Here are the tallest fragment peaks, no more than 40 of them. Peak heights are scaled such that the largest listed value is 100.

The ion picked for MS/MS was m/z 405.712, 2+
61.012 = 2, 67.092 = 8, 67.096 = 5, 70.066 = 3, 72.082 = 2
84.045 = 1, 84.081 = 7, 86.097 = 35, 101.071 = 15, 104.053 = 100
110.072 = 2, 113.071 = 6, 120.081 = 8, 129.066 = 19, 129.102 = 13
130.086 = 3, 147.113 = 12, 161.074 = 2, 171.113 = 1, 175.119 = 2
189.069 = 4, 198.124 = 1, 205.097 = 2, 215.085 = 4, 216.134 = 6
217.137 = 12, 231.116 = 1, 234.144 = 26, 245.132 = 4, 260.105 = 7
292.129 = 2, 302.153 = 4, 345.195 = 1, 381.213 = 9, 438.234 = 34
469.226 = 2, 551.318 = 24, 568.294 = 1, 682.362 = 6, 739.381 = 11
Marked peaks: [(147.113, "y1 +K"), (234.144, "y2 +S"), (381.213, "y3 +F"), (438.234, "y4 +G"), (551.318, "y5 +I"), (682.362, "y6 +M"), (739.381, "y7 +G"), (129.066, "b2 +AG"), (260.105, "b3 +M"), (129.102, "y1-H2O"), (130.086, "y1-NH3"), (216.134, "y2-H2O"), (101.071, "a2"), (161.074, "internal GM-CO"), (171.113, "internal IG"), (189.069, "internal GM"), (205.097, "internal GF"), (217.137, "internal MI-CO"), (245.132, "internal MI"), (292.129, "internal GFS"), (302.153, "internal GMI"), (84.081, "immonium K-NH3"), (86.097, "immonium L/I"), (104.053, "immonium M"), (120.081, "immonium F")]
Interpretation: AGMIGFSK, probability 0.99
Elemental formula: C36H59N9O10S
Intensity explained: 90%
Cleavages seen: 7 of 7
From protein: 3-oxoacyl-[acyl-carrier-protein] reductase (CCNA_01747, A0A0H3C8Q3)
Protein positions: 158-165
Organism: Caulobacter vibrioides

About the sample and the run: The sample is from Caulobacter vibrioides. Conditions of this sample: strain: NA1000 derivative; material: cells; extract: anti-FLAG co-immunoprecipitation after formaldehyde crosslinking. enzyme=trypsin. Which instrument and fragmentation? Q Exactive Plus and HCD.